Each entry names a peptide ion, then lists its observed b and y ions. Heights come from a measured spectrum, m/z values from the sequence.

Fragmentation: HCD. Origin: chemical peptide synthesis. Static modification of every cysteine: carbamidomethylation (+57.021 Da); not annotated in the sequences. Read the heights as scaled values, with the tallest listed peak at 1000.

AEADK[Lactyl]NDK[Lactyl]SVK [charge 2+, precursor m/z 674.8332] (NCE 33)
[147.113] 396 [y1], [201.087] 1000 [b2]
[246.181] 231 [y2], [272.124] 131 [b3]
[333.213] 312 [y3], [387.151] 57 [b4]
[481.761] 170 [y7^2+], [533.329] 298 [y4]
[539.275] 111 [y8^2+], [552.246] 6 [b9^2+]
[574.793] 98 [y9^2+], [587.267] 31 [b5]
[639.315] 12 [y10^2+], [648.356] 279 [y5]
[701.310] 18 [b6], [762.399] 816 [y6]
[962.515] 500 [y7], [1077.542] 634 [y8]
[1103.485] 20 [b9], [1148.579] 931 [y9]
[1202.554] 6 [b10], [1277.622] 19 [y10]

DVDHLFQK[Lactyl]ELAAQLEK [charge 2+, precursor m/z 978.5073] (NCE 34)
[147.113] 569 [y1], [215.103] 61 [b2]
[276.155] 305 [y2], [389.239] 318 [y3]
[467.188] 1000 [b4], [517.298] 225 [y4]
[528.261] 227 [b8^2+], [580.273] 768 [b5]
[588.335] 380 [y5], [592.783] 196 [b9^2+]
[649.325] 125 [b10^2+], [659.372] 302 [y6]
[727.341] 373 [b6], [772.456] 172 [y7]
[813.946] 89 [y13^2+], [855.400] 293 [b7]
[871.460] 131 [y14^2+], [901.499] 181 [y8]
[920.994] 87 [y15^2+], [1055.516] 319 [b8]
[1101.615] 192 [y9], [1184.558] 595 [b9]
[1229.674] 103 [y10], [1297.642] 239 [b10]
[1368.679] 304 [b11], [1376.742] 363 [y11]
[1439.717] 223 [b12], [1489.826] 186 [y12]
[1567.775] 133 [b13]

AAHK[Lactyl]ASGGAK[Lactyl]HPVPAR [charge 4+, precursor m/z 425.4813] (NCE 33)
[175.119] 135 [y1], [280.140] 125 [b3]
[338.698] 99 [y6^2+], [343.209] 334 [y3]
[438.756] 92 [y7^2+], [474.275] 55 [y8^2+]
[480.257] 114 [b4], [502.785] 78 [y9^2+]
[531.296] 148 [y10^2+], [539.330] 1000 [y5]
[574.812] 94 [y11^2+], [676.389] 169 [y6]